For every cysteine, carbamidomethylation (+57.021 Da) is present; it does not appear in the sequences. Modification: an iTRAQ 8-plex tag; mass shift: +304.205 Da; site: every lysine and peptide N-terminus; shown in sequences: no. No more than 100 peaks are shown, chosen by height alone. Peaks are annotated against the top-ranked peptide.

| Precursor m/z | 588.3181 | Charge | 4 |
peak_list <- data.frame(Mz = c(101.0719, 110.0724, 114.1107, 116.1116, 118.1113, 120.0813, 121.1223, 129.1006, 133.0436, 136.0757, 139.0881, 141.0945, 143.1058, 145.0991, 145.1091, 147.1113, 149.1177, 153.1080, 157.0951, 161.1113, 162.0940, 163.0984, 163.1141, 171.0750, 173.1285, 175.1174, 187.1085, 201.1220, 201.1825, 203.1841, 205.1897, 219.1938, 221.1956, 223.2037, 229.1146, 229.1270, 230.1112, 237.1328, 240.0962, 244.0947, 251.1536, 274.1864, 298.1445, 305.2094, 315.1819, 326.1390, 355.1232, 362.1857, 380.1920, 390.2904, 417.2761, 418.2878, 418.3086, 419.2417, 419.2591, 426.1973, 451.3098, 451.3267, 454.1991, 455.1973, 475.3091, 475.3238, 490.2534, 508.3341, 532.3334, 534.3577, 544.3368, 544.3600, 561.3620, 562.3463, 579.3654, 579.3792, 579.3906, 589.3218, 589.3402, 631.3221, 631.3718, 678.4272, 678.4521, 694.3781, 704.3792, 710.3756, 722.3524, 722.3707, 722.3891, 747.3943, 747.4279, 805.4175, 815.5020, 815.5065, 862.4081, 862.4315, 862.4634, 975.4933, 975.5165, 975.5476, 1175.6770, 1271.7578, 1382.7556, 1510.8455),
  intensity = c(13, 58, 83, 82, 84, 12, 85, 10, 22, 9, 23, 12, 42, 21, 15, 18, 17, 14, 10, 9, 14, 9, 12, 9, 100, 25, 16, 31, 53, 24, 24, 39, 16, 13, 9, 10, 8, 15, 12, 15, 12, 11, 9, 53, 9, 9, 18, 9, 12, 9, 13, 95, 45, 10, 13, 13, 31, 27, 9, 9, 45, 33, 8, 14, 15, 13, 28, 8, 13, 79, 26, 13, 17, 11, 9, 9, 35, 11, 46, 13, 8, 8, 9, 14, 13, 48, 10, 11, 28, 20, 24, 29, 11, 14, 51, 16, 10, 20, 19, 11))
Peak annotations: imm Q = 101.0719, imm H = 110.0724, tag reporter = 114.1107, tag reporter = 116.1116, tag reporter = 118.1113, tag reporter = 121.1223, imm C(cam) = 133.0436, y1 = 451.3098, b2 = 475.3238, a3 = 534.3577, b3-H2O = 544.3368, b3 = 562.3463, y2 = 579.3792, y3 = 678.4521, b4-H2O = 704.3792, b4 = 722.3891, b5-H2O = 805.4175, y4 = 815.5020, y9-NH3 = 1382.7556, y10-NH3 = 1510.8455
Rank 1: IGSCTQQDVELHVQK (high, 99%)
Formula: C86[13C]14H168N28[15N]2O32S
Calculated monoisotopic mass: 2349.2572 Da
Source protein: Aspartate--tRNA ligase, cytoplasmic (DARS1, A0ABI7YHC1)
Neutral mass: 2349.243 Da
Order not shown by the fragments: I1-G2, T5-L11

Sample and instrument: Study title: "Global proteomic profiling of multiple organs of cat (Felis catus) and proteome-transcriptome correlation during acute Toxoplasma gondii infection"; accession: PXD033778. In terms of species, the sample is from Felis catus. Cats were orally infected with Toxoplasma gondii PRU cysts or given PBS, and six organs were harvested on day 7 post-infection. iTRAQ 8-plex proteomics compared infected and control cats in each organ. Conditions of this sample: time: 7 days post-infection. Protein digestion was performed with trypsin. Data acquired on TripleTOF 5600.